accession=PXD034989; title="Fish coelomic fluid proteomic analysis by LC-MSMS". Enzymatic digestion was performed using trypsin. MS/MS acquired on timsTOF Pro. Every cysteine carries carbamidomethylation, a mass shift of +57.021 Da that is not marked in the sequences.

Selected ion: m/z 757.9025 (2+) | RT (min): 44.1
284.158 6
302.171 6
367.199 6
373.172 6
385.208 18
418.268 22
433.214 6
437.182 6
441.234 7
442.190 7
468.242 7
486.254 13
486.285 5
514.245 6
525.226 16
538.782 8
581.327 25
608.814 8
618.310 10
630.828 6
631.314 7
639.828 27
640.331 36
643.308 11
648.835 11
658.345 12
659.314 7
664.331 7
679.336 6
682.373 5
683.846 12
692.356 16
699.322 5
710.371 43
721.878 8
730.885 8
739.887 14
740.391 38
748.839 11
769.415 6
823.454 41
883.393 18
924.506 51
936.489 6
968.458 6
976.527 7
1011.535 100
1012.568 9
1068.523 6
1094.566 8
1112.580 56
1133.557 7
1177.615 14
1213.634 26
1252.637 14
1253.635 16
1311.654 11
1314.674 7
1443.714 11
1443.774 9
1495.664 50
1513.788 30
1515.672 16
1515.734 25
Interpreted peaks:
| m/z | ion |
|---|---|
| 284.16 | b3-H2O |
| 302.17 | b3 |
| 385.21 | b4-H2O |
| 418.27 | y4 |
| 486.25 | b5-H2O |
| 581.33 | y5 |
| 648.84 | y12-H2O^2+ |
| 692.36 | b7 |
| 710.37 | y6 |
| 823.45 | y7 |
| 924.51 | y8 |
| 1011.54 | y9 |
| 1094.57 | y10-H2O |
| 1112.58 | y10 |
| 1213.63 | y11 |
| 1314.67 | y12 |
Likeliest peptide: LSTTTSTLEYTAVK 0.99
Formula: C66H111N15O25
Calculated mass: 1513.7876 Da
Precursor error: +1.9 ppm
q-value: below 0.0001
Measured neutral mass: 1513.790 Da